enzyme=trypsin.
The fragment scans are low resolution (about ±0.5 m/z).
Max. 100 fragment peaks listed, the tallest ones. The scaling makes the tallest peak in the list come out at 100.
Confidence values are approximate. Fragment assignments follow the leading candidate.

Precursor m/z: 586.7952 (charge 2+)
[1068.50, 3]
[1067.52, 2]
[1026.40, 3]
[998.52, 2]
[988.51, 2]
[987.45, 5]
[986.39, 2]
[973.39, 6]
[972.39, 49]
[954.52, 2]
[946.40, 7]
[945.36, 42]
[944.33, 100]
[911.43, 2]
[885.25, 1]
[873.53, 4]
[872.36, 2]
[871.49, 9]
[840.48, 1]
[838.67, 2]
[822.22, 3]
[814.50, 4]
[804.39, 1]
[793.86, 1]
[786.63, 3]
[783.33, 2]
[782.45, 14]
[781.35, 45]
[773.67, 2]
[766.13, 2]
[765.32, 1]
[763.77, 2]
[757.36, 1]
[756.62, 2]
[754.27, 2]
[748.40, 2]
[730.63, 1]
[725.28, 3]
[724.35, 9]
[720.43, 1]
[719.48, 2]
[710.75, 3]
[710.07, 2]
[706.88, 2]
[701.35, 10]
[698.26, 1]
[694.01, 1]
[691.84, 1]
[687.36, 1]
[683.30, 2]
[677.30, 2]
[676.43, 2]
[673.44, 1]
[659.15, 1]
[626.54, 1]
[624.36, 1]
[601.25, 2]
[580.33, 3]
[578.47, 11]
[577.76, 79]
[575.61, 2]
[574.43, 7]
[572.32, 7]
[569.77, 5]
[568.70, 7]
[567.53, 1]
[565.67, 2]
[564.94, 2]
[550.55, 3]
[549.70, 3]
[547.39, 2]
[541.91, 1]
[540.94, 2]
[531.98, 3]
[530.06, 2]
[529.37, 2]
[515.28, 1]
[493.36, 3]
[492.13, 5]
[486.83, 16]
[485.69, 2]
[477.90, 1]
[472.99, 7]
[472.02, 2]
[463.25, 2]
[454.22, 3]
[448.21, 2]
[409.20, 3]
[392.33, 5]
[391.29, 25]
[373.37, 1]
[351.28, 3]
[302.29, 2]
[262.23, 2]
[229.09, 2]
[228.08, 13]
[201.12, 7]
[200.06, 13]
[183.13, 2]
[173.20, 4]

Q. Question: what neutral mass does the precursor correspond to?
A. Computed: 1171.576 Da. Method: (m/z − 1.00728) × 2.

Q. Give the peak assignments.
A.
- 262.23: y2
- 409.20: y3
- 572.32: y4
- 701.35: y5
- 351.28: y5(2+)
- 814.50: y6
- 871.49: y7
- 972.39: y8
- 486.83: y8(2+)
- 201.12: b2
- 601.25: b6
- 1026.40: b9
- 391.29: y3-18
- 683.30: y5-18
- 1068.50: y9-17
- 454.22: b5-18
- 173.20: a2
- 577.76: precursor-18(2+)
- 392.33: y3-18 M+1
- 872.36: y7 M+1
- 973.39: y8 M+1

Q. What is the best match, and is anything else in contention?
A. {"SITGLEYFDK": "99%"}